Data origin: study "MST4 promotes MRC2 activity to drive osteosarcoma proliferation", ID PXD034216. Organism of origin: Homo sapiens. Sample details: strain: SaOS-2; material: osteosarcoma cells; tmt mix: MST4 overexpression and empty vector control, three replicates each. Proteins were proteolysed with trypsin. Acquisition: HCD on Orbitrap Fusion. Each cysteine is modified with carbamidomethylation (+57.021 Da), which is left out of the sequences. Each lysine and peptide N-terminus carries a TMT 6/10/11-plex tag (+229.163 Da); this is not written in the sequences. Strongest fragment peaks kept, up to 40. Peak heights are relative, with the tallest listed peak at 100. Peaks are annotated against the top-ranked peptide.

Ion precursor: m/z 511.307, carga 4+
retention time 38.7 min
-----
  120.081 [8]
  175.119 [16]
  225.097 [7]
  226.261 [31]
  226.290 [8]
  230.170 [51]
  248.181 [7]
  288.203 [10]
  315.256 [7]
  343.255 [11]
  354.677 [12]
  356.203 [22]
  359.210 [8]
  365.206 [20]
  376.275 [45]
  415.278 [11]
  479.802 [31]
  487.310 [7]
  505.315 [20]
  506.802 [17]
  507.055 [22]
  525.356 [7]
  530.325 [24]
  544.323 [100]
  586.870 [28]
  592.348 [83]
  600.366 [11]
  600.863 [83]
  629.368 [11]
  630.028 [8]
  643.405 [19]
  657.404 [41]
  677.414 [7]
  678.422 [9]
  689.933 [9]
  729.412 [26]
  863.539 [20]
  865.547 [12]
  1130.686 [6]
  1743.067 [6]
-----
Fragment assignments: 376.275 = y1 +K, 505.315 = y2 +E, 592.348 = y3 +S, 729.412 = y4 +H, 365.206 = y4++, 359.210 = b1 +E, 415.278 = b3++ +IK, 479.802 = b4++ +E, 544.323 = b5++ +E, 600.863 = b6++ +L, 657.404 = b7++ +L, 487.310 = y2-H2O, 356.203 = y4-H2O++, 506.802 = prec-H2O++++, 507.055 = prec-NH3++++, 225.097 = int HS, 230.170 = whole tag
Proposed peptide: EIKEELLHSEK (very high, 99%)
Matched intensity: 67%
Bond coverage: 9 of 10
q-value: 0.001
Protein: Probable ATP-dependent RNA helicase DDX56 (DDX56, Q9NY93)
Position in protein: 449-459
Taxon: Homo sapiens
Order not fixed by the main ion series: I2-K3